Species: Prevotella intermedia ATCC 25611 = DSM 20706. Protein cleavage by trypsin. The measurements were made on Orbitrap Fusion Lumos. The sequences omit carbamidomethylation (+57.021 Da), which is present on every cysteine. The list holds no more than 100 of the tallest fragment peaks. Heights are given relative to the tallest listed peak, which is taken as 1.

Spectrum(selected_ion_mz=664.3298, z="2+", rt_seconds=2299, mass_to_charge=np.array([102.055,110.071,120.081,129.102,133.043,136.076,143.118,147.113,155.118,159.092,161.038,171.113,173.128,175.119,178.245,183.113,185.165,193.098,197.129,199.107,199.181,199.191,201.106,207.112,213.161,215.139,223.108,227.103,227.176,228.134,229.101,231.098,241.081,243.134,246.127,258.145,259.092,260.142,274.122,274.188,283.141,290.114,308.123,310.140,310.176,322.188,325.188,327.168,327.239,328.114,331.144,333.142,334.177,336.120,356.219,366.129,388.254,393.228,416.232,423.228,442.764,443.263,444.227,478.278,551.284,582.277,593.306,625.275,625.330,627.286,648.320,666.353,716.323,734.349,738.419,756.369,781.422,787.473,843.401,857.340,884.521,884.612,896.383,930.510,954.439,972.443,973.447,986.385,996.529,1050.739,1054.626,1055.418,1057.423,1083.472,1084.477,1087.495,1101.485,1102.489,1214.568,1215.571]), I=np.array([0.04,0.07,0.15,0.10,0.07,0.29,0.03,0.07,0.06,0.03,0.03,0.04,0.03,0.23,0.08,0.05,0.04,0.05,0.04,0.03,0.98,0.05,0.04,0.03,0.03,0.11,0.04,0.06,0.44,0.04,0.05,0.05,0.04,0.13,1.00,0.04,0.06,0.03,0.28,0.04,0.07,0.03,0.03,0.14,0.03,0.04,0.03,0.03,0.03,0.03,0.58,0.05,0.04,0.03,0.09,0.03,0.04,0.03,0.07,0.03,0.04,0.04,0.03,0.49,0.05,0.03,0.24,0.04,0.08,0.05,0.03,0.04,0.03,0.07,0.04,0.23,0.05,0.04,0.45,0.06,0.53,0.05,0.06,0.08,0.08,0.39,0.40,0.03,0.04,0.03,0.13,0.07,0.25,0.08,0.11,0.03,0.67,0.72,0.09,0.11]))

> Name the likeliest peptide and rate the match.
{"LLEESYDGFVR": "99%"}

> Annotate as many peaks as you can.
- 102.055: imm(E)
- 120.081: imm(F)
- 136.076: imm(Y)
- 175.119: y1
- 199.181: a2
- 215.139: internal-LE-CO
- 227.176: b2
- 231.098: internal-EE-CO
- 241.081: internal-EE-H2O
- 243.134: internal-LE
- 259.092: internal-EE
- 274.188: y2
- 336.120: internal-YDG
- 356.219: b3
- 366.129: internal-SYD
- 478.278: y4
- 593.306: y5
- 756.369: y6
- 843.401: y7
- 954.439: y8-H2O
- 972.443: y8
- 973.447: y8 13C
- 1083.472: y9-H2O
- 1101.485: y9
- 1102.489: y9 13C
- 1214.568: y10
- 1215.571: y10 13C
Probable second peptide in the scan: CIGLPGQTLQIK, 2+, precursor 664.37. Ions: y1 147.113, b2 274.122, b3 331.144, y3 388.254, b4 444.227, y7 787.473, y8 884.521, y10 1054.626